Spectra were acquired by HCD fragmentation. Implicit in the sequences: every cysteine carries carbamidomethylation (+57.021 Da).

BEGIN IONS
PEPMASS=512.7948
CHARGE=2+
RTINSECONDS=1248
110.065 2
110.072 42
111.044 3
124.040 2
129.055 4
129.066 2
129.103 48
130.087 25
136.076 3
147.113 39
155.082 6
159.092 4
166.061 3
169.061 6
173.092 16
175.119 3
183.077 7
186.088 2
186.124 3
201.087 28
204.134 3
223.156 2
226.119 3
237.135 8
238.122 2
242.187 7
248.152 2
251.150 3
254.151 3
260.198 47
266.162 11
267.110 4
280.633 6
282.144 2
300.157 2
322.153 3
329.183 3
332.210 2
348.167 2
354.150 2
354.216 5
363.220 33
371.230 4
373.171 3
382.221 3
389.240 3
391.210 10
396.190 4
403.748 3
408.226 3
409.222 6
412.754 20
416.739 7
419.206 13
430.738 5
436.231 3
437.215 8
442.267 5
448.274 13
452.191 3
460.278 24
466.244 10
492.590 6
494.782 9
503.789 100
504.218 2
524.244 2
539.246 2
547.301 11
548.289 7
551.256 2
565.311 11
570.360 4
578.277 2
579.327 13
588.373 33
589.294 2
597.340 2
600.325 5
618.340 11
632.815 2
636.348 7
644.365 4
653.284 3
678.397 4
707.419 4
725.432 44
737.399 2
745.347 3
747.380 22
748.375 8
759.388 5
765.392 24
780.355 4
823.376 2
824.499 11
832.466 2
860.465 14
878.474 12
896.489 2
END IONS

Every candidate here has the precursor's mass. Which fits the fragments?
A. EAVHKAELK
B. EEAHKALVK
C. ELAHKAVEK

Option A, EAVHKAELK. A count of matched b and y ions gives 17 for A, 3 for B and 5 for C.

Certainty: very strong, 99%
Interpreted peaks: 110.07 [immonium H]; 129.10 [y1-H2O]; 130.09 [y1-NH3]; 147.11 [y1]; 173.09 [a2]; 183.08 [b2-H2O]; 201.09 [b2]; 237.14 [int. VH]; 242.19 [y2-H2O]; 260.20 [y2]; 266.16 [int. HK]; 282.14 [b3-H2O]; 300.16 [b3]; 329.18 [int. KAE]; 354.22 [y6-H2O++]; 363.22 [y6++]; 371.23 [y3-H2O]; 389.24 [y3]; 403.75 [y7-H2O++]; 409.22 [a4]; 412.75 [y7++]; 419.21 [b4-H2O]; 430.74 [b8-H2O++]; 437.22 [b4]; 442.27 [y4-H2O]; 448.27 [y8++]; 460.28 [y4]; 466.24 [int. HKAE]; 503.79 [precursor-H2O++]; 547.30 [b5-H2O]; 548.29 [b5-NH3]; 565.31 [b5]; 570.36 [y5-H2O]; 588.37 [y5]; 618.34 [b6-H2O]; 636.35 [b6]; 707.42 [y6-H2O]; 725.43 [y6]; 737.40 [a7]; 747.38 [b7-H2O]; 765.39 [b7]; 824.50 [y7]; 860.47 [b8-H2O]; 878.47 [b8]